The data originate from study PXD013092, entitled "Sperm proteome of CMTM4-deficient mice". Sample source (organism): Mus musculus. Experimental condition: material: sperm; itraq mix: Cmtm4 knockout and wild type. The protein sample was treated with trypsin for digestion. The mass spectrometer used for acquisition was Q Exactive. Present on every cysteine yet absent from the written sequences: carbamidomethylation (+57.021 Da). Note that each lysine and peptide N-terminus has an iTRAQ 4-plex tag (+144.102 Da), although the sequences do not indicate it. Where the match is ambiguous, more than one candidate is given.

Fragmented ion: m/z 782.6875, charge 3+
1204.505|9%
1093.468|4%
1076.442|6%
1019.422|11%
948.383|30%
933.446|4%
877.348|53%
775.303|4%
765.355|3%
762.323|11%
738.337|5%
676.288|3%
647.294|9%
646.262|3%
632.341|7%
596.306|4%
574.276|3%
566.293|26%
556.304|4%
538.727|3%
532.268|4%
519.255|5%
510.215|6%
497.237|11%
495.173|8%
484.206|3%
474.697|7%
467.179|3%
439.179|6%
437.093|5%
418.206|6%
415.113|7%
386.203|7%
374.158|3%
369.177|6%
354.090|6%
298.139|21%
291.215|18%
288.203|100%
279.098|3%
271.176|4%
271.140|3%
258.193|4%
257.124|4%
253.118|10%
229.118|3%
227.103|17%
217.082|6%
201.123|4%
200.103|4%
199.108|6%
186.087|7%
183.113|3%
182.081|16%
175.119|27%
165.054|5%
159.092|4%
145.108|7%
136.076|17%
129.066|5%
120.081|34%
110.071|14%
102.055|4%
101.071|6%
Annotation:
877.348  b(7)+
120.081  immonium F
948.383  b(8)+
298.139  internal PEA
136.076  immonium Y
182.081  y(1)+
1019.422  b(9)+
497.237  internal PEAAQ
762.323  b(6)+
253.118  y(2)+
1204.505  b(11)+
647.294  b(5)+
145.108  cleaved tag
369.177  internal PEAA
1076.442  b(10)+
101.071  immonium Q
258.193  b(1)+
200.103  internal AAG
257.124  internal AGQ
596.306  internal PEAAQV
102.055  immonium E
532.268  b(4)+
271.140  internal AAQ
Best match: LCGGDDDAAGQFFPEAAQVAY (confidence 99%)
Elemental formula: C100[13C]3H148N25[15N]O35S
Calculated mass: 2345.0392 Da
Precursor error: +0.6 ppm
Matched intensity: 44%
Bond coverage: 11 of 20
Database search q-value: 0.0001
Stretches of unproven order: C2-G4, F12-V19